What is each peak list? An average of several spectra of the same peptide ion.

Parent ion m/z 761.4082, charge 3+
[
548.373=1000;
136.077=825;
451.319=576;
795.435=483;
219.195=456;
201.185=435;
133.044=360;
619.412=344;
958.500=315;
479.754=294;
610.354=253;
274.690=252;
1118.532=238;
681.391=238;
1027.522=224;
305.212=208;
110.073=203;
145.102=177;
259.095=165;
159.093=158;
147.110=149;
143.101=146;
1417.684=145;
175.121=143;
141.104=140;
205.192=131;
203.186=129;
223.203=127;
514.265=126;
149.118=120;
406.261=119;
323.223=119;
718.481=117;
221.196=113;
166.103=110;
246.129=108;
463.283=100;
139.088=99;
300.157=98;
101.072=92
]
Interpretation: (+304.21)-TGFANYC(+57.02)LADFVAPK(+304.21)
Assignment confidence: confident
Monoisotopic mass: 2281.2026 Da; Matched intensity: 59%; Backbone bonds with an ion: 12 of 14; Protein match: Methionine synthase (metH, P13009); Species: Escherichia coli
Matched peaks:
133.044	immonium C(cam)
136.077	immonium Y
274.690	y2 2+
300.157	int. LAD
305.212	whole tag
406.261	b1
451.319	y1
463.283	b2
548.373	y2
610.354	b3
619.412	y3
681.391	b4
718.481	y4
795.435	b5
958.500	b6
1118.532	b7
1417.684	b10

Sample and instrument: The analysed material came from Escherichia coli. Frag. method: HCD.